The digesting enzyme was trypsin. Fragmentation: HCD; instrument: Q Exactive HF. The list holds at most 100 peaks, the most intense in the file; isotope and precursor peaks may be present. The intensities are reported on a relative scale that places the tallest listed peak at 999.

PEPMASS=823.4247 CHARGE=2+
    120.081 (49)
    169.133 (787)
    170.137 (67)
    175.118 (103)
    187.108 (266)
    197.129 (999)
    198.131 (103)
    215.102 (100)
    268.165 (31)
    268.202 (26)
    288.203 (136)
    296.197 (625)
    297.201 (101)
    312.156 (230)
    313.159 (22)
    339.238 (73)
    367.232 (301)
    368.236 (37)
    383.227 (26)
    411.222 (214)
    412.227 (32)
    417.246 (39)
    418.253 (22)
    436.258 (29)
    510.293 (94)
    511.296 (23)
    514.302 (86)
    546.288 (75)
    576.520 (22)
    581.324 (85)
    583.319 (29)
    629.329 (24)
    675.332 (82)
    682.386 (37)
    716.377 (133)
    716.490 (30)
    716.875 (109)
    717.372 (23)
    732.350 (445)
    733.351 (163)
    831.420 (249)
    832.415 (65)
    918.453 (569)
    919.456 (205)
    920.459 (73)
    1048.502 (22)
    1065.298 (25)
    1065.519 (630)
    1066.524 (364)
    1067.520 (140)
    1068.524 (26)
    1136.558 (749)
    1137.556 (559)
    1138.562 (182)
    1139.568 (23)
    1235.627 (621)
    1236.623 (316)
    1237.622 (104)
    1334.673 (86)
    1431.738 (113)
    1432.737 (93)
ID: DVPVVAFSVGEEELR, 99%
Calculated monoisotopic mass: 1644.8359 Da
Precursor error: -0.6 ppm
Explained intensity: 96%
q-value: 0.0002
Measured neutral mass: 1644.835 Da
Fragment ions: y1 +R (175.118), y2 +L (288.203), y3 +E (417.246), y4 +E (546.288), y5 +E (675.332), y6 +G (732.350), y7 +V (831.420), y8 +S (918.453), y9 +F (1065.519), y10 +A (1136.558), y11 +V (1235.627), y13 +PV (1431.738), y13++ (716.377), b2 +DV (215.102), b3 +P (312.156), b4 +V (411.222), b5 +V (510.293), b6 +A (581.324), y9-NH3 (1048.502), a2 (187.108), a4 (383.227), VP-CO internal (169.133), VP internal (197.129), VPV internal (296.197), PVVA internal (367.232), PVVAF internal (514.302), Imm-F (120.081), VP-CO internal isotope (170.137), VP internal isotope (198.131), VPV internal isotope (297.201), b3 isotope (313.159), PVVA internal isotope (368.236), b4 isotope (412.227), y3 isotope (418.253), b5 isotope (511.296), y13++ isotope (716.875), y13++ 2nd isotope (717.372), y6 isotope (733.351), y8 isotope (919.456), y8 2nd isotope (920.459), y9 isotope (1066.524), y9 2nd isotope (1067.520), y9 3rd isotope (1068.524), y10 isotope (1137.556), y10 2nd isotope (1138.562), y10 3rd isotope (1139.568), y11 isotope (1236.623), y11 2nd isotope (1237.622), y13 isotope (1432.737)